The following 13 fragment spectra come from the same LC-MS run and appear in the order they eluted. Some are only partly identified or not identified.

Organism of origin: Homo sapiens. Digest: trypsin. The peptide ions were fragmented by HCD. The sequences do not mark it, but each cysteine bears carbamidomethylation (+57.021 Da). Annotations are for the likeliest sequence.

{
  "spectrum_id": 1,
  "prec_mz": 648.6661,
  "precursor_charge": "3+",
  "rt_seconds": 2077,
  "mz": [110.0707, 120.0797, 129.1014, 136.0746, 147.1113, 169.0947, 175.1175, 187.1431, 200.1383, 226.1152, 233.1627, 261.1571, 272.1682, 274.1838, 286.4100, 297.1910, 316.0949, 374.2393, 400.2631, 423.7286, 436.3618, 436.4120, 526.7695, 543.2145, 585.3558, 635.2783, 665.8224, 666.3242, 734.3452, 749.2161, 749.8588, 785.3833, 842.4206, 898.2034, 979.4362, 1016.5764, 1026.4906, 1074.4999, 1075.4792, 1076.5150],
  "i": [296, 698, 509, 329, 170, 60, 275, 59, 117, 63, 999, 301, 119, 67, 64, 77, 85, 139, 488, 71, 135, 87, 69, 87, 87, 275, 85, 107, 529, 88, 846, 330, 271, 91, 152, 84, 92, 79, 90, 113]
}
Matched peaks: 120.08 imm. F; 169.09 internal AP; 175.12 y1; 200.14 internal AK; 233.16 a2; 261.16 b2; 272.17 y2; 297.19 internal PAK; 374.24 b3; 400.26 y3; 665.82 y10^2+; 666.32 y10^2+ isotope; 749.86 y12^2+; 785.38 y13^2+
Possible sequences:
1) FILAPAKQEDEWDKPR picked at isotope +1 - 90%

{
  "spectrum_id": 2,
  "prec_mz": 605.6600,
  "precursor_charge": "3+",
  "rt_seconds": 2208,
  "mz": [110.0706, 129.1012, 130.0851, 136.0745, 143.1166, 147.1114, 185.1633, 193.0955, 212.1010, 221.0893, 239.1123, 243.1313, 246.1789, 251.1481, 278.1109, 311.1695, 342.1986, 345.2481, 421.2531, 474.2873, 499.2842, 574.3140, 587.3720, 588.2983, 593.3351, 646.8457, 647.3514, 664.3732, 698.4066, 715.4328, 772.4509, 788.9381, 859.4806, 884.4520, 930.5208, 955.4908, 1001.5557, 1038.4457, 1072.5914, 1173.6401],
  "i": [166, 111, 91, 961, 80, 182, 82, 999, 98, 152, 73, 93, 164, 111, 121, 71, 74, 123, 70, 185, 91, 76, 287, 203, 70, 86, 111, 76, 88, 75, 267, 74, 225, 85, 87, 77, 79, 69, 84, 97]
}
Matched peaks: 110.07 imm. H; 129.10 y1-H2O; 130.09 y1-NH3; 136.07 imm. Y; 147.11 y1; 193.10 a2; 221.09 b2; 239.11 internal HT; 243.13 internal IE; 246.18 y2; 251.15 internal LH; 278.11 b3; 342.20 internal IEV; 345.25 y3; 421.25 internal GLLH; 474.29 y4; 587.37 y5; 646.85 y13-H2O^2+; 647.35 y13-H2O^2+ isotope; 698.41 y6-NH3; 715.43 y6; 772.45 y7; 788.94 y16-NH3^2+; 859.48 y8; 884.45 b9; 930.52 y9; 955.49 b10; 1001.56 y10; 1072.59 y11; 1173.64 y12
Possible sequences:
1) GYGLLHTAAASGQIEVVK picked at isotope +1 - 90%

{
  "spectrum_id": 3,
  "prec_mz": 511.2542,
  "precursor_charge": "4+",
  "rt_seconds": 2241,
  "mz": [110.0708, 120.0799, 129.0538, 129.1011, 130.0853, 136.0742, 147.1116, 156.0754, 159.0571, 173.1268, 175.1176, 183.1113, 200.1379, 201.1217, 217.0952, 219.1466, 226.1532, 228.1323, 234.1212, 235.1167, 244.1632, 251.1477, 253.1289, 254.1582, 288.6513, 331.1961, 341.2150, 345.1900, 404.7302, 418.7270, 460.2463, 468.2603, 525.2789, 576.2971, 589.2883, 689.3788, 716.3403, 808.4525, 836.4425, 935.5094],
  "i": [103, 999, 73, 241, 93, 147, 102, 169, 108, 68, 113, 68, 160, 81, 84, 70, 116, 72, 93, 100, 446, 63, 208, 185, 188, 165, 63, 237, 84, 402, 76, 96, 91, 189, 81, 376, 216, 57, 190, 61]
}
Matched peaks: 110.07 imm. H; 120.08 imm. F; 129.10 y1-H2O; 130.09 y1-NH3; 147.11 y1; 226.15 y2-H2O; 235.12 internal PH; 244.16 y2; 254.16 b2; 288.65 b5^2+; 345.19 b6^2+; 418.73 b7^2+; 468.26 b8^2+; 525.28 b9^2+; 576.30 b5; 689.38 b6; 716.34 y6; 808.45 a7; 836.44 b7; 935.51 b8
Possible sequences:
1) RPHNAIFVNFEDEEVPK picked at isotope +1 - 90%

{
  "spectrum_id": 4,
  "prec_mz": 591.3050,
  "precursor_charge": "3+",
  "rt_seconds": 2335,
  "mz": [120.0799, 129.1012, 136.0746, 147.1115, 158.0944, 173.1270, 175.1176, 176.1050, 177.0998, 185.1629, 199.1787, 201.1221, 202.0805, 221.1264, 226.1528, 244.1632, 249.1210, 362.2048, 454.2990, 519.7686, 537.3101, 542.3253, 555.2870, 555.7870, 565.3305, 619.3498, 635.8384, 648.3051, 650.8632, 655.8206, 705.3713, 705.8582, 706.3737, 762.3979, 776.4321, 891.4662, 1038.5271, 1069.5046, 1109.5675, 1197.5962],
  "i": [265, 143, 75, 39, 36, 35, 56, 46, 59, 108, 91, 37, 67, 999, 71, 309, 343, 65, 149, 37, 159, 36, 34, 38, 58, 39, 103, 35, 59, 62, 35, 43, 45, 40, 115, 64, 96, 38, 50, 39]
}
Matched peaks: 120.08 imm. F; 129.10 y1-H2O; 147.11 y1; 202.08 internal NS; 221.13 a2; 226.15 y2-H2O; 244.16 y2; 249.12 b2; 362.20 b3; 454.30 y4; 519.77 y9^2+; 555.29 y10^2+; 555.79 y10^2+ isotope; 565.33 y5-NH3; 655.82 y12^2+; 776.43 y7; 891.47 y8; 1038.53 y9; 1109.57 y10
Possible sequences:
1) TFLVNSAFDGHQPLPK picked at isotope +1 - 90%

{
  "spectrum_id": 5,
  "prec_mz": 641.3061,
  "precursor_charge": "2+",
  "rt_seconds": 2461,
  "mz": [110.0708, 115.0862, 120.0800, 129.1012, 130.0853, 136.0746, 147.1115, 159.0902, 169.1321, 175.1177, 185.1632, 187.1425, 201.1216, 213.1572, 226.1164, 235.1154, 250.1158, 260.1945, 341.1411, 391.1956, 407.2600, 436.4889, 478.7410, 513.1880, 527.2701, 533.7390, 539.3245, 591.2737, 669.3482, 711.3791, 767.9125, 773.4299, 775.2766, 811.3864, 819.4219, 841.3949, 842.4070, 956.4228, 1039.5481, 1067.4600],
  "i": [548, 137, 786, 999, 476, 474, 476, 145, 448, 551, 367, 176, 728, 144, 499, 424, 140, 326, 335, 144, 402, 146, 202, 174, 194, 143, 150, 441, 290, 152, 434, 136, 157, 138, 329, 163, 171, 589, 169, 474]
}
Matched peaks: 120.08 imm. F; 129.10 y1-H2O; 130.09 y1-NH3; 147.11 y1; 169.13 a2; 260.19 y2; 341.14 internal PQD; 407.26 y3; 513.19 internal PQDGD; 533.74 y9-H2O^2+; 591.27 y10^2+; 669.35 y5; 841.39 y7; 956.42 y8; 1067.46 y9-NH3
Possible sequences:
1) VPQDGDFDFLK picked at isotope +1 - 90%

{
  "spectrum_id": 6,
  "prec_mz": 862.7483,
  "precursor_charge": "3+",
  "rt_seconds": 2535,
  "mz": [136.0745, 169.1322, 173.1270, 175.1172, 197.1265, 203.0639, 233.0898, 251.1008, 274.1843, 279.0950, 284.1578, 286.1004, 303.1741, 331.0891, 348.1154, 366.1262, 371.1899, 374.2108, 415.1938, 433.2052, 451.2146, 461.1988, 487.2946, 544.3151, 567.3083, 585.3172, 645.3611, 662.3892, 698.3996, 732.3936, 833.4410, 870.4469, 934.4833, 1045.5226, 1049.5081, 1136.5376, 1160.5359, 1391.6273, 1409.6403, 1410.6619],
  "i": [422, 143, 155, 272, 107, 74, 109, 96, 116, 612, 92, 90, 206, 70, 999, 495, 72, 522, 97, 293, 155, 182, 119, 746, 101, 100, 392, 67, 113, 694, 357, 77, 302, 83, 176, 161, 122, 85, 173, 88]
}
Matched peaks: 136.07 imm. Y; 169.13 internal PV-CO; 175.12 y1; 197.13 internal PV; 203.06 internal DS; 251.10 a2; 279.10 b2; 284.16 internal PVS; 303.17 y2; 348.12 b3-H2O; 366.13 b3; 374.21 y3; 461.20 b4-H2O; 487.29 y4; 544.32 y5; 585.32 internal PVSTSL; 645.36 y6; 732.39 y7; 833.44 y8; 934.48 y9; 1049.51 y10; 1136.54 y11; 1391.63 y14-H2O; 1409.64 y14
Possible sequences:
1) YDSIPVSTSLLGDTSDTTSTGLAQR picked at isotope +1 - 90%

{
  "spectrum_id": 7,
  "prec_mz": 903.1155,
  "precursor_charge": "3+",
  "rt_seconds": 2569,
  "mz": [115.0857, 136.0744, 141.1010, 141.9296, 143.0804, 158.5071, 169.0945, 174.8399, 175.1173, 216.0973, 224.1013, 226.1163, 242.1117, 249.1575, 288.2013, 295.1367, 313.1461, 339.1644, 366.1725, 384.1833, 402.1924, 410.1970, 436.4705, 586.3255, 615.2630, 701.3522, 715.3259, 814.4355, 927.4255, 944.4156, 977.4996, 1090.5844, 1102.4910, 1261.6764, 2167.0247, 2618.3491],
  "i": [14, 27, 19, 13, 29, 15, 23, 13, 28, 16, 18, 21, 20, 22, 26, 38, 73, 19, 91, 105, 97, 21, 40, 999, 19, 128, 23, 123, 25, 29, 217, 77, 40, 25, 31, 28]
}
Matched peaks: 115.09 a2; 136.07 imm. Y; 141.10 internal AP-CO; 143.08 b2; 169.09 internal AP; 175.12 y1; 216.10 internal SAG; 288.20 y2; 313.15 b4-H2O; 384.18 b5-H2O; 402.19 b5; 586.33 y5; 701.35 y6; 814.44 y7; 944.42 b11-H2O; 977.50 y8; 1090.58 y9
Possible sequences:
1) AASTAPSSTSTPAASSAGLIYIDPSNLR picked at isotope +1 - 90%

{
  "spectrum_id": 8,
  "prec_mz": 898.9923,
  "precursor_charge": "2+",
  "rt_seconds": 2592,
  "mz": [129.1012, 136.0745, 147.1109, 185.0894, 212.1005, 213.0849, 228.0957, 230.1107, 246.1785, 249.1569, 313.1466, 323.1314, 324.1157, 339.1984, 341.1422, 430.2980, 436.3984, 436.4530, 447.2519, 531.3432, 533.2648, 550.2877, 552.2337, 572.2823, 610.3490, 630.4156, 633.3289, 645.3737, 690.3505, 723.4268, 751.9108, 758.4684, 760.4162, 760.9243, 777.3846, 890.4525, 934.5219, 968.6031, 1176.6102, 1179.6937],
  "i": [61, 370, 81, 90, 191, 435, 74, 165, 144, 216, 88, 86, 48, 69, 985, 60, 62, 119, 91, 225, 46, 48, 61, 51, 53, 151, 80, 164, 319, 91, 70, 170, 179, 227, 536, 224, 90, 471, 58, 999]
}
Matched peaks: 129.10 y1-H2O; 136.07 imm. Y; 147.11 y1; 185.09 internal PD-CO; 212.10 internal PN; 213.08 internal PD; 246.18 y2; 249.16 a2; 339.20 internal PLQ; 341.14 internal PDQ; 430.30 y4; 531.34 y5; 552.23 internal PDQPN; 610.35 internal PLQVTA; 630.42 y6; 645.37 y12-H2O^2+; 751.91 y14-NH3^2+; 758.47 y7; 760.42 y14^2+; 760.92 y14^2+ isotope; 968.60 y9; 1179.69 y11
Possible sequences:
1) LYPDQPNPLQVTAIVK picked at isotope +1 - 90%

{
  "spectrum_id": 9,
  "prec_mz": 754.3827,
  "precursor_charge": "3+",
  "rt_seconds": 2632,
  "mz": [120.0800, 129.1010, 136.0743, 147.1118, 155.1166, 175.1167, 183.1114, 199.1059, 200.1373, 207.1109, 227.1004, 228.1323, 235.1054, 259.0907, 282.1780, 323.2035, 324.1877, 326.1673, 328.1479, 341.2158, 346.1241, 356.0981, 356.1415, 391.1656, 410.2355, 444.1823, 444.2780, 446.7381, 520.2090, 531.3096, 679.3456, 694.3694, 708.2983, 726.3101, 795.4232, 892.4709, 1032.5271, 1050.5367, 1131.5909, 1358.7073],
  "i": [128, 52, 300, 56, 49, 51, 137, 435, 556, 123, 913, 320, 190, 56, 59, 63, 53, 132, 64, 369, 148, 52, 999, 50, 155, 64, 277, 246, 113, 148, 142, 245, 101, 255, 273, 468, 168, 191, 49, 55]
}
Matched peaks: 129.10 y1-H2O; 136.07 imm. Y; 147.11 y1; 199.11 internal TP; 200.14 a2; 227.10 internal PE; 228.13 b2; 323.20 b3-H2O; 324.19 b3-NH3; 326.17 internal PEV; 341.22 b3; 346.12 internal TED; 410.24 b4-H2O; 444.28 y4; 446.74 y8^2+; 531.31 y5; 679.35 y13-H2O^2+; 694.37 y6; 795.42 y7; 892.47 y8; 1032.53 y10-H2O; 1050.54 y10; 1131.59 y11-H2O
Possible sequences:
1) NLLSITEDPEVGTPTYSPSLK - 90%

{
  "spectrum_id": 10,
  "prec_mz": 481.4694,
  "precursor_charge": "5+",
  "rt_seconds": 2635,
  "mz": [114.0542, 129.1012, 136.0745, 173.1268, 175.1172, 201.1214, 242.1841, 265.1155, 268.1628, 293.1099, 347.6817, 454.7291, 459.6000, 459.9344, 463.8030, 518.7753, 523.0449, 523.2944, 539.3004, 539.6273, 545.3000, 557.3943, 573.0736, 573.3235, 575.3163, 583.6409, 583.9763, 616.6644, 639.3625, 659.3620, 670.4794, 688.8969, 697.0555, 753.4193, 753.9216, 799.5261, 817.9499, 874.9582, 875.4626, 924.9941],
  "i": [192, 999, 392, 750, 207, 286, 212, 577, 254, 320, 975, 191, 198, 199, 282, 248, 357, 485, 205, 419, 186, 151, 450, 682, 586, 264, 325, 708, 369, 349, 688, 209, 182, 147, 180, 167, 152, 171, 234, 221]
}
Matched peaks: 175.12 y1; 347.68 y5^2+; 454.73 y7^2+; 459.60 y11^3+; 459.93 y11^3+ isotope; 518.78 y8^2+; 545.30 y13^3+; 575.32 y9^2+; 583.64 y14^3+; 583.98 y14^3+ isotope; 616.66 y15^3+; 639.36 y10^2+; 659.36 y16^3+; 688.90 y11^2+; 697.06 y17^3+; 753.42 y12^2+; 753.92 y12^2+ isotope; 874.96 y14^2+; 875.46 y14^2+ isotope
Possible sequences:
1) [Carbamyl]-ASLLKVDQEVKLKVDSFRER - 99%

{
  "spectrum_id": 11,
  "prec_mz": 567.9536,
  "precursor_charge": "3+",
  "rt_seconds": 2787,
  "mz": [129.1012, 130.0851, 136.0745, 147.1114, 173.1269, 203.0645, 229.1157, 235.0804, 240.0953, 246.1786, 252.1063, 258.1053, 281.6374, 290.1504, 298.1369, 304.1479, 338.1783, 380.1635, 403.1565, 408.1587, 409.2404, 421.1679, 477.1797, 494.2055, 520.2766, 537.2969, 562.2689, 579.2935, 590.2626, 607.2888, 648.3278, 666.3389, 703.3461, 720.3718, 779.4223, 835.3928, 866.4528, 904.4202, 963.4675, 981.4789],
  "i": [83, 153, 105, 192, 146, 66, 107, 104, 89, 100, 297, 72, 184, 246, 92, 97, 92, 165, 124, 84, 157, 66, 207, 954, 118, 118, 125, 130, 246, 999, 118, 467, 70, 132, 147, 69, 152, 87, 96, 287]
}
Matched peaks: 129.10 y1-H2O; 130.09 y1-NH3; 136.07 imm. Y; 147.11 y1; 203.06 internal DS; 229.12 internal LD; 235.08 b2-NH3; 240.10 internal EQ-H2O; 246.18 y2; 252.11 b2; 258.11 internal EQ; 304.15 b5^2+; 380.16 b3; 403.16 internal EQY-H2O; 409.24 y3; 421.17 internal EQY; 477.18 b4-NH3; 494.21 b4; 520.28 y4-NH3; 537.30 y4; 579.29 a5; 590.26 b5-NH3; 607.29 b5; 648.33 y5-H2O; 666.34 y5; 703.35 b6-NH3; 720.37 b6; 779.42 y6; 835.39 b7; 866.45 y7; 904.42 b8-H2O; 963.47 y8-H2O; 981.48 y8
Possible sequences:
1) NHQNLLDSLEQYVK picked at isotope +1 - 90%

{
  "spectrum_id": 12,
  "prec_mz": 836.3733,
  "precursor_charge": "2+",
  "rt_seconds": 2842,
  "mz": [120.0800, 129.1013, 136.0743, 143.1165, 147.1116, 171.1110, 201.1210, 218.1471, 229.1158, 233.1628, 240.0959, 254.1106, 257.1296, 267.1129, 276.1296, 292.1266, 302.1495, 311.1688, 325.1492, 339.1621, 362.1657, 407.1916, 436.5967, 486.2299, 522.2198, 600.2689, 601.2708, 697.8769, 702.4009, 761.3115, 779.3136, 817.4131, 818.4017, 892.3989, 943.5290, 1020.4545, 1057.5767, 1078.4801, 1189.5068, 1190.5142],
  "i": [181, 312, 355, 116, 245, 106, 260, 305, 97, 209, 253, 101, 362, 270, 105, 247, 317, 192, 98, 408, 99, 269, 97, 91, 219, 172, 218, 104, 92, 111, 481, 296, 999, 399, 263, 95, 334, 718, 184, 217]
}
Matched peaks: 129.10 y1-H2O; 136.07 imm. Y; 143.12 a2; 147.11 y1; 171.11 b2; 302.15 b3; 407.19 y3; 522.22 y4; 761.31 y6-H2O; 779.31 y6; 892.40 y7; 1078.48 y8; 1189.51 y9-NH3; 1190.51 y9-NH3 isotope
Possible sequences:
1) GLMYQWIEQDMEK picked at isotope +1 - 90%

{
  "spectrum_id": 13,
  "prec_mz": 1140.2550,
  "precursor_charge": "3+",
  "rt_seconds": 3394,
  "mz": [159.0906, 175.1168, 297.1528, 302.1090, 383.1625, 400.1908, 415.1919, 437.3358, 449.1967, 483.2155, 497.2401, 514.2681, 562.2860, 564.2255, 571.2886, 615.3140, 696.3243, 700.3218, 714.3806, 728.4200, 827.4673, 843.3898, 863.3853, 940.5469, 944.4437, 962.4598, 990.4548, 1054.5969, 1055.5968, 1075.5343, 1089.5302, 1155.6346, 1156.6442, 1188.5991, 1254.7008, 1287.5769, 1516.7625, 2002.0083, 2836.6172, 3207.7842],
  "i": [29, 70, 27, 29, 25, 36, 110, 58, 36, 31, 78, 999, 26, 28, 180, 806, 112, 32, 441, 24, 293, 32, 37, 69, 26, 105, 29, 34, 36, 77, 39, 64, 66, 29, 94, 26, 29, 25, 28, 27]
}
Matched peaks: 159.09 imm. W; 175.12 y1; 297.15 internal PAQ; 302.11 internal WD; 400.19 y3-NH3; 415.19 b3; 449.20 internal VADY; 483.22 internal PAQGE; 497.24 y4-NH3; 615.31 y5; 700.32 b6; 714.38 y6; 827.47 y7; 863.39 b7; 940.55 y8; 944.44 b8-H2O; 962.46 b8; 1054.60 y9; 1055.60 y9 isotope; 1075.53 b9; 1155.63 y10; 1156.64 y10 isotope; 1254.70 y11
Possible sequences:
1) IWDVADYVIPAQGENVFFVVTNLIVTPNQR picked at isotope +1 - 75%
2) IWDVADYVIPAQGEN[Deamidated]VFFVVTNLIVTPNQR - 10%